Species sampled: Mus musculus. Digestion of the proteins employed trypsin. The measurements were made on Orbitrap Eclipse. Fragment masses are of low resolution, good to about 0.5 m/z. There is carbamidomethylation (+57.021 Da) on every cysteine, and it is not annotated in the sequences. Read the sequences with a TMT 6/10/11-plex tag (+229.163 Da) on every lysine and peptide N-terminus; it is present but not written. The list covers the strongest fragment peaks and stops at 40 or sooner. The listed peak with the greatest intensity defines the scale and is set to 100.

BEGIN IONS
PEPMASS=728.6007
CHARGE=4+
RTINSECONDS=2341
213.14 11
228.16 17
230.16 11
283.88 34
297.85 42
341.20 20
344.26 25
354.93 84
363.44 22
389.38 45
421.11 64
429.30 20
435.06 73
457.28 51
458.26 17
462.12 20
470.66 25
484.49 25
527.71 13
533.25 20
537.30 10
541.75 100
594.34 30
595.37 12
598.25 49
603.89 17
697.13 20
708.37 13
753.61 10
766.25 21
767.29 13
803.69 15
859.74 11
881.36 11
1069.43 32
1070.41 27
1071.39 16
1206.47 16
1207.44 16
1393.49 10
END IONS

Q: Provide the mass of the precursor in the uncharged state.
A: First m/z − 1.00728, then × 4: 2910.374 Da.

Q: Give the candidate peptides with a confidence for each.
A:
#1 NLHNCVNIIVLADHGMDQTSCDR: 99%

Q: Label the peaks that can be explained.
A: b3^2+ at 297.85 | b1 at 344.26 | b4^2+ at 354.93 | a2 at 429.30 | b2 at 457.28 | b2 isotope at 458.26 | b6^2+ at 484.49 | y4 at 537.30 | b7^2+ at 541.75 | b3 at 594.34 | b3 isotope at 595.37 | b8^2+ at 598.25 | y10^2+ at 603.89 | y12^2+ at 697.13 | b4 at 708.37 | y13^2+ at 753.61 | y6 at 766.25 | y6 isotope at 767.29 | y15^2+ at 859.74 | y7 at 881.36 | y9 at 1069.43 | y9 isotope at 1070.41 | y10 at 1206.47

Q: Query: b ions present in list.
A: b1, b2, b3, b4, b6, b7 and b8.

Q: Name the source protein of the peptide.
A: Ectonucleotide pyrophosphatase/phosphodiesterase family member 3 (Enpp3, Q6DYE8), residues 360 to 382.

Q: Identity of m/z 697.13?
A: Assignment for m/z 697.13: y12^2+, i.e. the last 12 residues (ADHGMDQTSCDR), charge 2+.